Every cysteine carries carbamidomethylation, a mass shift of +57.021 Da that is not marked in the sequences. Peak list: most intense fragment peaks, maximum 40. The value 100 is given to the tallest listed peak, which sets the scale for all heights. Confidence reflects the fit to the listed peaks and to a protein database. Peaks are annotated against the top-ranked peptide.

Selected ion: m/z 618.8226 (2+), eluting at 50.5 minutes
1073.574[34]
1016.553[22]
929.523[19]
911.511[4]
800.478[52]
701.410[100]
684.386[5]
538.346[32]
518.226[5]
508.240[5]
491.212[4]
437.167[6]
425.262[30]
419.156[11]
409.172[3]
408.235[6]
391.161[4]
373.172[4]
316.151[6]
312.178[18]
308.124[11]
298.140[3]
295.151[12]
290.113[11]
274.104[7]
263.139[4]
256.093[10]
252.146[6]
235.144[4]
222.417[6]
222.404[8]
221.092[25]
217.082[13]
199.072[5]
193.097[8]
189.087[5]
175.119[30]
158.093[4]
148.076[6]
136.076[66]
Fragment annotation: 175.12 [y1 +R]; 312.18 [y2 +H]; 425.26 [y3 +I]; 538.35 [y4 +I]; 701.41 [y5 +Y]; 800.48 [y6 +V]; 929.52 [y7 +E]; 1016.55 [y8 +S]; 1073.57 [y9 +G]; 221.09 [b2 +YG]; 308.12 [b3 +S]; 437.17 [b4 +E]; 158.09 [y1-NH3]; 295.15 [y2-NH3]; 408.24 [y3-NH3]; 684.39 [y5-NH3]; 911.51 [y7-H2O]; 290.11 [b3-H2O]; 419.16 [b4-H2O]; 518.23 [b5-H2O]; 193.10 [a2]; 409.17 [a4]; 189.09 [internal SE-CO]; 199.07 [internal SE-H2O]; 217.08 [internal SE]; 235.14 [internal VY-CO]; 256.09 [internal GSE-H2O]; 263.14 [internal VY]; 274.10 [internal GSE]; 298.14 [internal SEV-H2O]; 316.15 [internal SEV]; 373.17 [internal GSEV]; 136.08 [immonium Y]
Assignment: YGSEVYIIHR (almost certain, 99%)
PTMs: none | Molecular formula: C57H85N15O16 | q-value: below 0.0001 | Taxon: Cajanus cajan | Precursor neutral mass: 1235.631 Da

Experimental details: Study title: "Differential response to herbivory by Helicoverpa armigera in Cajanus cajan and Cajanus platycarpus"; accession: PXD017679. Sample source (organism): Cajanus cajan. The sample: material: leaf. Enzyme: trypsin. MS/MS acquired on Q Exactive HF.